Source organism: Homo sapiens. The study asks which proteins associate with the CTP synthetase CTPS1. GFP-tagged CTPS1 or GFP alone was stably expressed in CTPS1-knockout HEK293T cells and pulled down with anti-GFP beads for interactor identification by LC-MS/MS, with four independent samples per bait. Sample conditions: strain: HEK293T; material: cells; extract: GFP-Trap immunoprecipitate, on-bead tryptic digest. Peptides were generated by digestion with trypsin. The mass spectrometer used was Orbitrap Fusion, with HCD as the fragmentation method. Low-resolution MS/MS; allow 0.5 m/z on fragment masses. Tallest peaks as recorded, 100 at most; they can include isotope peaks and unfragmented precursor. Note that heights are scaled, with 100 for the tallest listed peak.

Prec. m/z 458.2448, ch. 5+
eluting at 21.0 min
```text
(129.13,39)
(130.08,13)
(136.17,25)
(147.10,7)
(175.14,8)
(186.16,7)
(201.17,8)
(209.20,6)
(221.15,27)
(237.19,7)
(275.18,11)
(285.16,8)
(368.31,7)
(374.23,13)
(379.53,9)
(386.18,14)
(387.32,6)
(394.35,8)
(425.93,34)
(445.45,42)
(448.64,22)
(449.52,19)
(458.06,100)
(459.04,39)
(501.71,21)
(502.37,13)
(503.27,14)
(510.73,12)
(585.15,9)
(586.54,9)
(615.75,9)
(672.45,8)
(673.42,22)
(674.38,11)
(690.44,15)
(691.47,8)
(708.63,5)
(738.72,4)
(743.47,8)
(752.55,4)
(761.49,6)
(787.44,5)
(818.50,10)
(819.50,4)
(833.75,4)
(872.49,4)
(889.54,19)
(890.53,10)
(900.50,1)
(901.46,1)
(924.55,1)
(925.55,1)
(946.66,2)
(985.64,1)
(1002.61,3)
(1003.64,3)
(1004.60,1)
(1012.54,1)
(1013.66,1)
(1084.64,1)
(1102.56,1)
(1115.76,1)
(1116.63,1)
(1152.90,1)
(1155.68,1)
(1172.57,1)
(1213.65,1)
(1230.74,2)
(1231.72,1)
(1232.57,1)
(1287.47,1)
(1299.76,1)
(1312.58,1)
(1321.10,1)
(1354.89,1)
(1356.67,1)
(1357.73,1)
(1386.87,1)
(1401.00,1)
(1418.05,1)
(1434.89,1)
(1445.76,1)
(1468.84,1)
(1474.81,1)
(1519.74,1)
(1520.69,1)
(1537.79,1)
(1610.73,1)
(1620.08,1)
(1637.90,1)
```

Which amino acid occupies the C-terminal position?
Lysine, written K.

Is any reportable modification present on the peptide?
No.

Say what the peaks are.
129.13 (y1-H2O), 136.17 (imm(Y)), 147.10 (y1), 186.16 (y2-H2O), 221.15 (a2), 368.31 (b3-H2O), 386.18 (b3), 445.45 (y9^2+), 501.71 (y10^2+ or y15^3+), 615.75 (y12^2+), 672.45 (y7-H2O), 673.42 (y7-NH3), 674.38 (y7-NH3 isotope), 690.44 (y7), 691.47 (y7 isotope), 708.63 (y14^2+), 818.50 (y8), 819.50 (y8 isotope), 833.75 (y16^2+), 872.49 (b7), 889.54 (y9), 890.53 (y9 isotope), 985.64 (y10-NH3), 1002.61 (y10), 1115.76 (y11), 1116.63 (y11 isotope), 1172.57 (b10), 1230.74 (y12), 1231.72 (y12 isotope)

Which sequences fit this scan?
1) TFHHVYSGKDLIAQARTGTGK (confidence 0.99)

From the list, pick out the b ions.
b3, b7 and b10.

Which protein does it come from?
Nucleolar RNA helicase 2 (DDX21, Q9NR30), residues 216 to 236.

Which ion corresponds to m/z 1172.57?
Assignment for m/z 1172.57: b10, i.e. the first 10 residues (TFHHVYSGKD), charge 1+.